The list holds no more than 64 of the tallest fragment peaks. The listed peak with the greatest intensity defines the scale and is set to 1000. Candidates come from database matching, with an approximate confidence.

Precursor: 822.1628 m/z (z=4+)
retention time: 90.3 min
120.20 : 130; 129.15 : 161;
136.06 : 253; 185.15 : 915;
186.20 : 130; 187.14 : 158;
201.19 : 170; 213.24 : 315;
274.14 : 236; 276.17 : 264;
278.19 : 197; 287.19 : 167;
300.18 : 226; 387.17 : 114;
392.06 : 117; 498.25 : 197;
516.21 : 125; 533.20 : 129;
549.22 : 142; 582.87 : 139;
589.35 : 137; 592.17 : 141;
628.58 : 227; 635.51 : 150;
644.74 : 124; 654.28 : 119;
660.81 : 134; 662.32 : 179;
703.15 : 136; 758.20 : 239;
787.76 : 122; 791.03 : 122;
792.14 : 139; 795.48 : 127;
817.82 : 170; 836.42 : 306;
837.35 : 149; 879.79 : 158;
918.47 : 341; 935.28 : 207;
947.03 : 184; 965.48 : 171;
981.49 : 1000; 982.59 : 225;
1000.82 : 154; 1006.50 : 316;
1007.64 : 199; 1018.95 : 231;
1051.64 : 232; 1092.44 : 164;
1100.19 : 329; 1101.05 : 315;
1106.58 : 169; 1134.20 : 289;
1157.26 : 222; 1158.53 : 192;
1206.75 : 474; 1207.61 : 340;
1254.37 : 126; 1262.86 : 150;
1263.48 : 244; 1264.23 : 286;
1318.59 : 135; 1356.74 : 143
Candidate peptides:
- VLSGEFQIVNPHLMKDLTEQGLWNEEMK - almost certain
Modifications: none
Chemical formula: C146H229N37O45S2
Cleavages seen: 9 of 27
Residues the ladder does not order: V1-L2, G4-I8, H12-Q20, G21-L22, W23-E26, M27-K28
Peak annotations:
278.19 → y(2)
836.42 → y(6)
1006.50 → y(8)
1051.64 → y(17)²⁺
1100.19 → y(18)²⁺
1157.26 → y(19)²⁺
1206.75 → y(20)²⁺
213.24 → b(2)
300.18 → b(3)
129.15 → y(1)-H2O
185.15 → a(2)
1263.48 → y(10) or y(21)²⁺
120.20 → F immonium
837.35 → y(6) isotope
1007.64 → y(8) isotope

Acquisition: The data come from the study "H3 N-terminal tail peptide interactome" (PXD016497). The analysed material came from Xenopus laevis. Recorded for this sample: material: egg extract; extract: biotinylated H3.3 N-terminal tail peptide pull-down, streptavidin beads. Digest: trypsin. Note that the data were acquired on Orbitrap Fusion with HCD fragmentation. MS2 resolution: low (0.5 m/z tolerance).